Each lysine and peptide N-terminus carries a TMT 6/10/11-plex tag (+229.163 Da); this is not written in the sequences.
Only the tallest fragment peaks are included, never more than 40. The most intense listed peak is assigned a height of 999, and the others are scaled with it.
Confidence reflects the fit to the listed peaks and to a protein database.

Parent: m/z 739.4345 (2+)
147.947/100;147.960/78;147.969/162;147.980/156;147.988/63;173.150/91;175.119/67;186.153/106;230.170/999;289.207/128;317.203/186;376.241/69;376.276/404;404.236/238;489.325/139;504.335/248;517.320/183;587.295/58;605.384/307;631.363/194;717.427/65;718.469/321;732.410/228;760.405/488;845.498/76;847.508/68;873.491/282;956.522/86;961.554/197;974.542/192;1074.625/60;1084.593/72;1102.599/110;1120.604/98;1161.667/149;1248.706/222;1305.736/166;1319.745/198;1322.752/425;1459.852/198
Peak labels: 230.170 -> tag ion, 289.207 -> a1, 317.203 -> b1, 376.241 -> a2, 376.276 -> y1, 404.236 -> b2, 489.325 -> a3, 504.335 -> y2, 517.320 -> b3, 605.384 -> y3, 631.363 -> b4, 718.469 -> y4, 732.410 -> a5, 760.405 -> b5, 845.498 -> a6, 847.508 -> y5, 873.491 -> b6, 956.522 -> b7-H2O, 961.554 -> y6, 974.542 -> b7, 1084.593 -> b8-H2O, 1102.599 -> b8, 1161.667 -> y8
Proposed peptide: SSLNELTQK (prob. 0.99)
Formula: C58[13C]8H114N14[15N]2O21 | Error: -0.6 ppm | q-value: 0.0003 | Neutral mass: 1476.854 Da

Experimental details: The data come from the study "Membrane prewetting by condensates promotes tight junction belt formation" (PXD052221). The sample under study is from Canis lupus familiaris. Proteolysis was carried out with trypsin. Instrument | Orbitrap Fusion Lumos.